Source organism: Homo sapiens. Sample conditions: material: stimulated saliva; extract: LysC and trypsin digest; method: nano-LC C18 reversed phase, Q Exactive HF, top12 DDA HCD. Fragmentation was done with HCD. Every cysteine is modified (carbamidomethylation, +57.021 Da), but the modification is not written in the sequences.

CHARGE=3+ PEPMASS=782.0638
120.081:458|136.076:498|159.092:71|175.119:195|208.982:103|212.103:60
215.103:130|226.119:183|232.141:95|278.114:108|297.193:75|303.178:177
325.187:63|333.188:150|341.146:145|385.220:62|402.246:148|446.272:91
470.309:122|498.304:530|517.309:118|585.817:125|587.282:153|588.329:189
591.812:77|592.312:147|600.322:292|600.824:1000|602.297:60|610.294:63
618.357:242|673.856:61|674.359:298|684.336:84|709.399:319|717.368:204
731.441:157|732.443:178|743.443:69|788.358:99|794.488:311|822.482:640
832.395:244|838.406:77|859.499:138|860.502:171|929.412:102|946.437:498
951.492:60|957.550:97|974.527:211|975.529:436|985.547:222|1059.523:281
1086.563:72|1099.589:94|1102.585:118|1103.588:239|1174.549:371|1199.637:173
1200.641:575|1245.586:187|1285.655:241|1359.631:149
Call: DRIIPGGIYNADLNDEWVQR
ID confidence: almost certain
Chemical formula: C103H158N30O33 | Intensity explained: 49% | Bond coverage: 15 of 19 | Protein: Cystatin-SN (CST1, P01037) | Protein positions: 27-46 | Organism: Homo sapiens | Observed mass: 2343.170 Da
Marked peaks: {"b(8)": 822.482, "b(4)": 498.304, "imm Y": 136.076, "y(7)": 946.437, "y(9)": 1174.549, "b(7)": 709.399, "a(8)": 794.488, "y(8)": 1059.523, "y(6)": 832.395, "b(12)": 1285.655, "b(9)": 985.547, "y(5)": 717.368, "y(1)": 175.119, "y(4)": 588.329, "y(10)": 1245.586, "y(2)": 303.178, "y(11)": 1359.631, "y(3)": 402.246, "b(11)^2+": 585.817, "a(4)": 470.309, "internal YN": 278.114, "y(7)-17": 929.412, "a(9)": 957.550, "b(10)": 1099.589, "imm W": 159.092, "internal IPGG": 325.187, "b(3)": 385.220, "internal PGGIYN": 602.297, "internal PGG": 212.103}